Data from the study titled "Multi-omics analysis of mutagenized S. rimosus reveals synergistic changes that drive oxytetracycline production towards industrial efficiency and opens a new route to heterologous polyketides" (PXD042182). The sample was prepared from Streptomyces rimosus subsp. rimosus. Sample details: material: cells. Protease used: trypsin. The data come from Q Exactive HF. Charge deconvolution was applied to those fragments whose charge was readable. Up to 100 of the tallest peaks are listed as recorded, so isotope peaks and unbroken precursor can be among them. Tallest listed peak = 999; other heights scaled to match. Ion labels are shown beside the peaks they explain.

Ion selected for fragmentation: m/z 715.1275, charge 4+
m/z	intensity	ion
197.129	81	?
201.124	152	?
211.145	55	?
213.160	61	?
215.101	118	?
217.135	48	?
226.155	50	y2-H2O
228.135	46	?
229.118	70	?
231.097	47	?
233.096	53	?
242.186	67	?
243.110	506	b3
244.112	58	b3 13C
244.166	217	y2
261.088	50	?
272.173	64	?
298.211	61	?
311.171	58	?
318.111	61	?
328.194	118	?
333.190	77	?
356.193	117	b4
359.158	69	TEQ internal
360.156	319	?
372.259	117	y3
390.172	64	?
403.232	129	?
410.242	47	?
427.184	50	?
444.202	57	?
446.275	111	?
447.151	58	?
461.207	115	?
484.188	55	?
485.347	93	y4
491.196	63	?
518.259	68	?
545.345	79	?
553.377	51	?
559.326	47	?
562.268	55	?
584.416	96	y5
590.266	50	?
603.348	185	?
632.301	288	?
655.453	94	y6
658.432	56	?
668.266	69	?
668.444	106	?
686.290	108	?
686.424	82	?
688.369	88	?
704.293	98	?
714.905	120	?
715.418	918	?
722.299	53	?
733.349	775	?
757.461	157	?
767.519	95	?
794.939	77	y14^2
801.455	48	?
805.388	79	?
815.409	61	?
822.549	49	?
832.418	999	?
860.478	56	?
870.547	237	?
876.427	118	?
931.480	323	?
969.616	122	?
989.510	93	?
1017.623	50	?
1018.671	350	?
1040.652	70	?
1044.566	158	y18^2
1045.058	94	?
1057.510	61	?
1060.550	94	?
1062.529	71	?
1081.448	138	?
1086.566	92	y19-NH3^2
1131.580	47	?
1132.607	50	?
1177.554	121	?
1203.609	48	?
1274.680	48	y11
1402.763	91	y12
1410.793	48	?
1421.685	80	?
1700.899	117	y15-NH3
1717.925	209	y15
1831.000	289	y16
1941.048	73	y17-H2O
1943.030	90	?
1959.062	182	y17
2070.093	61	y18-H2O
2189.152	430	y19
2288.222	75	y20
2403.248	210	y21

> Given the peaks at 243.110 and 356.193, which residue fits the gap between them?
The residue mass of leucine or isoleucine (L/I) is 113.084, which matches the gap of 113.083.

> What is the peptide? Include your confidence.
GGQIVDVTEQIESVKDDFNQAVLKPK
Posterior probability: 99%
Could also be: none in contention

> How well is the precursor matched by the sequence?
Compared with the calculated m/z (715.1290), the error amounts to -2.1 ppm.

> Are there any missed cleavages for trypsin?
1, C-terminal to K15.